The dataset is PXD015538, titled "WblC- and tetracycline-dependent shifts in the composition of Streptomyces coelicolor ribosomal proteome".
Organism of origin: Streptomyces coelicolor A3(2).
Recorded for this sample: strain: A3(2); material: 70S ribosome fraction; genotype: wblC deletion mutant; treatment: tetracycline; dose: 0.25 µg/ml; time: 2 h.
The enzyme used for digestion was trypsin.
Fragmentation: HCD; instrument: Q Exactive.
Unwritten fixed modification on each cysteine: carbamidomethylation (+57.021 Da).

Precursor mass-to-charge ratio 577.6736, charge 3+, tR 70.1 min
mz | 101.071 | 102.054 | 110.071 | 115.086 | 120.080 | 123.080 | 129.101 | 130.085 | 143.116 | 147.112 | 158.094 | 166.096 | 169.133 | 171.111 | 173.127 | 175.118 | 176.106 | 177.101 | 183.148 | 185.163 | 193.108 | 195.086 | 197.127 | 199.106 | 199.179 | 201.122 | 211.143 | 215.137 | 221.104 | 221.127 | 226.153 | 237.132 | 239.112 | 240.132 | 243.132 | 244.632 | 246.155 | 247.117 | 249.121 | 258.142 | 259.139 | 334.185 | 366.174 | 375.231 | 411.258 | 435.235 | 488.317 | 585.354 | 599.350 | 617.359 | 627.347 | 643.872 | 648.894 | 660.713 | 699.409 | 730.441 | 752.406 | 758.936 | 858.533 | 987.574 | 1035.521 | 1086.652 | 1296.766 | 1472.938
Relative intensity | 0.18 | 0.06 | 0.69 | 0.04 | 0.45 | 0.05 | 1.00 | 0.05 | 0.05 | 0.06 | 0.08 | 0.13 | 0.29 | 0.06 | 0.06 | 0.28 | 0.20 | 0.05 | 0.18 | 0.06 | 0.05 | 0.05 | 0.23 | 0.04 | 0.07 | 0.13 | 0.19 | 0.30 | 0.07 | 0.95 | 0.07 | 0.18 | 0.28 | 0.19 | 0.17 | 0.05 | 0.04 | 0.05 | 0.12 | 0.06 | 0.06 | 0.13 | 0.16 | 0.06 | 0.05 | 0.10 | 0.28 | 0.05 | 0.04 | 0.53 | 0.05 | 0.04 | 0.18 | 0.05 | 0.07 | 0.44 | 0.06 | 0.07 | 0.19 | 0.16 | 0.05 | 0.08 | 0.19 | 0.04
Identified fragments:
175.118  y1
375.231  y3
488.317  y4
617.359  y5
730.441  y6
858.533  y7
987.574  y8
1086.652  y9
1296.766  y11
648.894  y11^2
699.409  y12^2
197.127  b2
334.185  b3
435.235  b4
158.094  y1-NH3
259.139  y2-NH3
599.350  y5-H2O
758.936  y13-H2O^2
627.347  b6-H2O
169.133  a2
411.258  int(TPIV)
102.054  immonium E
110.071  immonium H
Matches:
* PVHTPIVEKIELVTR [confident, 99%]
Mods: none
Formula: C79H135N21O22
Calculated monoisotopic mass: 1730.0091 Da
Precursor mass error: -5.8 ppm
Bond coverage: 11 of 14
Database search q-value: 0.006
From protein: Large ribosomal subunit protein bL19 (rplS, P0A477)
Protein's organism: Streptomyces coelicolor
Precursor neutral mass: 1729.999 Da